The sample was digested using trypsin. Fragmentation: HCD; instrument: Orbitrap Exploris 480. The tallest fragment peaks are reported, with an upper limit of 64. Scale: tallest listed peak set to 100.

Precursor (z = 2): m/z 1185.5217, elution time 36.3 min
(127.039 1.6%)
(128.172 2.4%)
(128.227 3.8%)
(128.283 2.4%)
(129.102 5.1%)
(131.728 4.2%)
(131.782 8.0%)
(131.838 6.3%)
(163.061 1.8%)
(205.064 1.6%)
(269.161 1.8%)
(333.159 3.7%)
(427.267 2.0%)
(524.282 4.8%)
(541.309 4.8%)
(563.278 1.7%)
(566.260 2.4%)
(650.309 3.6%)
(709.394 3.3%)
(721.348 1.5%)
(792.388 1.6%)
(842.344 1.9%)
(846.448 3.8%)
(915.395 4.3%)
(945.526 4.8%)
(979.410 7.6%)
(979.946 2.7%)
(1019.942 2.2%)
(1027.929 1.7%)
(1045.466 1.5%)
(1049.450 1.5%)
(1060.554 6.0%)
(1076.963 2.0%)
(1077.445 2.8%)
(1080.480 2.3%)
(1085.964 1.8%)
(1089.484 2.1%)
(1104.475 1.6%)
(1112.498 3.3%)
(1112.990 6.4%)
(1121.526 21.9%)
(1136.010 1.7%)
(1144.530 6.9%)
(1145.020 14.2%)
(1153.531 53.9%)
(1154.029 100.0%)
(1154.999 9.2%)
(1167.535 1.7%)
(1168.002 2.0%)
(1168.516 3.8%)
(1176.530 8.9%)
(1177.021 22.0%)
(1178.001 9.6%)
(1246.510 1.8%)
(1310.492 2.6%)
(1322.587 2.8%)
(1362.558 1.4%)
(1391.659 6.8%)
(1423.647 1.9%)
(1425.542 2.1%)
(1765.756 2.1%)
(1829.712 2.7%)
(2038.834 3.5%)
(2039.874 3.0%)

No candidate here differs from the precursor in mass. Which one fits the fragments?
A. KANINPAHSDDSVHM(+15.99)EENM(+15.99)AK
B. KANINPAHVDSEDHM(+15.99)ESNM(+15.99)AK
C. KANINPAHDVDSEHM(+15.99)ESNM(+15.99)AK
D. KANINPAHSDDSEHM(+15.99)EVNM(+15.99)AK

The answer is B. b and y ions matched to peaks: 7 for A, 15 for B, 13 for C and 7 for D.

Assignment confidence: 0.99
Marked peaks:
- precursor-CH4SO++ iso1, 1154.029
- precursor-CH4SO++, 1153.531
- precursor-NH3++, 1177.021
- precursor-H2O++, 1176.530
- y8, 979.410
- b13, 1391.659
- b10, 1060.554
- y1-H2O, 129.102
- b9, 945.526
- b5, 541.309
- b5-NH3, 524.282
- y8-CH4SO, 915.395
- b8, 846.448
- y18-H2O, 2038.834
- b7, 709.394
- y18-NH3, 2039.874
- y19-NH3++, 1077.445
- y16, 1829.712
- y11, 1310.492
- y5, 566.260
- y18-H2O++, 1019.942
- y16-CH4SO, 1765.756
- y12, 1425.542
- b19++, 1076.963
- b4, 427.267
- y7, 842.344
- y19++, 1085.964
- y11-CH4SO, 1246.510